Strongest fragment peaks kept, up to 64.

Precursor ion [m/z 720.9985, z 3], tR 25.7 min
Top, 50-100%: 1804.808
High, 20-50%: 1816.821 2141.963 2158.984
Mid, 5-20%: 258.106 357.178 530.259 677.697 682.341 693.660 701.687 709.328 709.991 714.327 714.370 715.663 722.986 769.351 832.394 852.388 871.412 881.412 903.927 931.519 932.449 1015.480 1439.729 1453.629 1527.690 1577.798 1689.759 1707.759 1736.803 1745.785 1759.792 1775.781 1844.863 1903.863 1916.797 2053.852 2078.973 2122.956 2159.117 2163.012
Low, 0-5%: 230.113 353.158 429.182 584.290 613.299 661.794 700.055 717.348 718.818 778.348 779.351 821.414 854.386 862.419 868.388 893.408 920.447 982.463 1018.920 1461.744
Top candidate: QEVPSWLENM(ox)AFEHHYK 0.90
Modified residues: oxidation on M10; Calculated monoisotopic mass: 2159.9735 Da; Precursor error: +0.1 ppm; Share of listed intensity explained: 28%; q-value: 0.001; Observed mass: 2159.974 Da; Stretches of unproven order: Q1-E2, S5-E13, H14-K17
Peaks accounted for: 584.290 y4 | 1707.759 y13 | 854.386 y13^2 | 1804.808 y14 | 1903.863 y15 | 258.106 b2 | 357.178 b3 | 1689.759 y13-H2O | 709.328 b6-H2O | 230.113 a2 | 613.299 internal PSWLE

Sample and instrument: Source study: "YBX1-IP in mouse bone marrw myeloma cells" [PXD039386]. The biological material was derived from Mus musculus. Proteins interacting with YBX1 were immunoprecipitated from total lysate of mouse bone marrow myeloma cells using a YBX1 antibody and identified by mass spectrometry. Protease for the digest: trypsin. Setup: Q Exactive HF, CID.